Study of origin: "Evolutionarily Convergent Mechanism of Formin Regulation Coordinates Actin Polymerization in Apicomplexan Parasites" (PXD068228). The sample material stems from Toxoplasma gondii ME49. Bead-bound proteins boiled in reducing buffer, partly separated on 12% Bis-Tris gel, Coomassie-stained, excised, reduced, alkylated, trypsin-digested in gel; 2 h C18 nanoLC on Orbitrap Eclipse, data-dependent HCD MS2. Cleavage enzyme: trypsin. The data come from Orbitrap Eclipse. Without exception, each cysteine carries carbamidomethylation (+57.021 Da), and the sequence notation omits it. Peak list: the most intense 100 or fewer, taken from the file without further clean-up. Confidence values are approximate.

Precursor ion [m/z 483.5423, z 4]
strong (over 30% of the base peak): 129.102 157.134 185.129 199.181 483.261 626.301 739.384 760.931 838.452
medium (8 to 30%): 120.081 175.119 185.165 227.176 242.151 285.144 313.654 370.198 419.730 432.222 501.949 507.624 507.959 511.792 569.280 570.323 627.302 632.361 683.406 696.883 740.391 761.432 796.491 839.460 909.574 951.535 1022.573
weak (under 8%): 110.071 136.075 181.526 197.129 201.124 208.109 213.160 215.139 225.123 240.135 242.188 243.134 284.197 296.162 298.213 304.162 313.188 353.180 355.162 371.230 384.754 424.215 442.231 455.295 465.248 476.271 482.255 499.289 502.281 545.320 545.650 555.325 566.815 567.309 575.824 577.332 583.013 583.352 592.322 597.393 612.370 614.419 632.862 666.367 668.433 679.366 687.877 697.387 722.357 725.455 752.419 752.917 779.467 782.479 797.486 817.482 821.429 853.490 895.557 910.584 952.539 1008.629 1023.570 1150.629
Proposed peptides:
#1 AILIKELQALVLGHQER [0.99]
Formula: C87H151N25O24; Theoretical neutral mass: 1930.1364 Da; Mass error: +1.9 ppm; Share of listed intensity explained: 77%; Cleavages seen: 15 of 16; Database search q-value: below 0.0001; Species: Toxoplasma gondii
Fragment assignments:
| m/z | ion |
|---|---|
| 175.119 | y1 |
| 304.162 | y2 |
| 432.222 | y3 |
| 569.280 | y4 |
| 285.144 | y4^2+ |
| 626.301 | y5 |
| 313.654 | y5^2+ |
| 739.384 | y6 |
| 370.198 | y6^2+ |
| 838.452 | y7 |
| 419.730 | y7^2+ |
| 951.535 | y8 |
| 476.271 | y8^2+ |
| 1022.573 | y9 |
| 511.792 | y9^2+ |
| 1150.629 | y10 |
| 575.824 | y10^2+ |
| 632.361 | y11^2+ |
| 696.883 | y12^2+ |
| 760.931 | y13^2+ |
| 507.624 | y13^3+ |
| 817.482 | y14^2+ |
| 545.320 | y14^3+ |
| 583.013 | y15^3+ |
| 185.129 | b2 |
| 298.213 | b3 |
| 668.433 | b6 |
| 909.574 | b8 |
| 455.295 | b8^2+ |
| 722.357 | y6-NH3 |
| 821.429 | y7-NH3 |
| 566.815 | y10-H2O^2+ |
| 567.309 | y10-NH3^2+ |
| 687.877 | y12-H2O^2+ |
| 752.419 | y13-NH3^2+ |
| 157.134 | a2 |
| 185.165 | internal LV-CO |
| 199.181 | internal IL-CO |
| 213.160 | internal LV |
| 215.139 | internal EL-CO |
| 225.123 | internal EL-H2O |
| 227.176 | internal IL |
| 242.151 | internal LQ |
| 242.188 | internal IK |
| 243.134 | internal EL |
| 284.197 | internal ALV |
| 313.188 | internal LQA |
| 371.230 | internal IKE |
| 442.231 | internal ELQA |
| 499.289 | internal KELQ |
| 110.071 | imm(H) |
| 507.959 | y13^3+ iso1 |
| 545.650 | y14^3+ iso1 |
| 583.352 | y15^3+ iso1 |
| 627.302 | y5 iso1 |
| 632.862 | y11^2+ iso1 |
| 697.387 | y12^2+ iso1 |
| 740.391 | y6 iso1 |
| 752.917 | y13-NH3^2+ iso1 |
| 761.432 | y13^2+ iso1 |
| 839.460 | y7 iso1 |
| 910.584 | b8 iso1 |
| 952.539 | y8 iso1 |
| 1023.570 | y9 iso1 |